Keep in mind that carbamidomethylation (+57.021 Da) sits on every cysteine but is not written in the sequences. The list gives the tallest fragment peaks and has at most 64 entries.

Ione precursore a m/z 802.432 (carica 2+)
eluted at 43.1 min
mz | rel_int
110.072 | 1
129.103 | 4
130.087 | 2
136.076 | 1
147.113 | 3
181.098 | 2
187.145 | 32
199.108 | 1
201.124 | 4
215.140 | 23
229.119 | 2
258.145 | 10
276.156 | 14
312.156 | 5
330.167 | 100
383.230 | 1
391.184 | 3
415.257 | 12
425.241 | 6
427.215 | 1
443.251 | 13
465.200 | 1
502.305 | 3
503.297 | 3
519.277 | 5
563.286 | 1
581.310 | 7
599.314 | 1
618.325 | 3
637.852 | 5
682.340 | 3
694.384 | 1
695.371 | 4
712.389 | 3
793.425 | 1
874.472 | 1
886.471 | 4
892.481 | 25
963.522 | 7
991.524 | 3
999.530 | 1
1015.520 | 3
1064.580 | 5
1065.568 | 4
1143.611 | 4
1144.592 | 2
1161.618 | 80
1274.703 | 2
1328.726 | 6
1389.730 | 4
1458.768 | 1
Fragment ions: 129.103 y1-18; 130.087 y1-17; 136.076 imm. Y; 147.113 y1; 181.098 int PT-18; 187.145 a2; 199.108 int PT; 201.124 int LD-28; 215.140 b2; 229.119 int LD; 258.145 y2-18; 276.156 y2; 312.156 b3-18; 330.167 b3; 383.230 int LPTA; 391.184 y3; 415.257 a4; 425.241 b4-18; 443.251 b4; 502.305 int PLYK; 519.277 y4; 581.310 y10^2; 637.852 y11^2; 682.340 y5; 694.384 b7-18; 695.371 y12^2; 712.389 b7; 793.425 prec-18^2; 874.472 y7-18; 892.481 y7; 963.522 y8; 1143.611 y10-18; 1144.592 y10-17; 1161.618 y10; 1274.703 y11; 1328.726 b12; 1389.730 y12
Best candidate: TLDLPTAPLYKDEK
Assignment confidence: near certain
PTMs: none
Calculated monoisotopic mass: 1602.8505 Da
Cleavages seen: 10 of 13
Protein: Ubiquitin carboxyl-terminal hydrolase 39 (USP39, Q53GS9)
Taxon: Homo sapiens
Measured neutral mass: 1602.849 Da
Order not fixed by the main ion series: T1-L2, P5-T6, P8-L9

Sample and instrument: The sample comes from Homo sapiens. Which fragmentation method? HCD.